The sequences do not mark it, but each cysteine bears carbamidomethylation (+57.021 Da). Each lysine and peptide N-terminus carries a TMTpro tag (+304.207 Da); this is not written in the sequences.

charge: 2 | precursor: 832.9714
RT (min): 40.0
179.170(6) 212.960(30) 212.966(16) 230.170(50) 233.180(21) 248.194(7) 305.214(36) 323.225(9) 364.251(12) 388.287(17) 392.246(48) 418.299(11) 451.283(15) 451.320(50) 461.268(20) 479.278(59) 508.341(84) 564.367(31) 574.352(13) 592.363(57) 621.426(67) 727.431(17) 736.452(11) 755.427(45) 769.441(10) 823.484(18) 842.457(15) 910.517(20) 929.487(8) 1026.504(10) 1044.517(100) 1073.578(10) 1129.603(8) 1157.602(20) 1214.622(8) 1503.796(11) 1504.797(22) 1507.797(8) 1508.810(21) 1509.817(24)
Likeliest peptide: SSLYSSDIGK (0.99)
Mods: only the fixed ones | Cleavages seen: 9 of 9 | Neutral mass: 1663.928 Da | Order not shown by the fragments: none
Annotated peaks: whole tag at 305.214; a1 at 364.251; b1 at 392.246; a2 at 451.283; y1 at 451.320; b2-H2O at 461.268; b2 at 479.278; y2 at 508.341; a3 at 564.367; b3-H2O at 574.352; b3 at 592.363; y3 at 621.426; a4 at 727.431; y4 at 736.452; b4 at 755.427; y5 at 823.484; b5 at 842.457; y6 at 910.517; b6 at 929.487; b7-H2O at 1026.504; b7 at 1044.517; y7 at 1073.578; a8 at 1129.603; b8 at 1157.602; b9 at 1214.622

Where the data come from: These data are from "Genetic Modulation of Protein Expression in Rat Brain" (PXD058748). This sample is of Rattus norvegicus origin. Recorded for this sample: material: whole brain. enzyme=trypsin. The peptide ions were fragmented by HCD; the mass spectrometer was Orbitrap Fusion.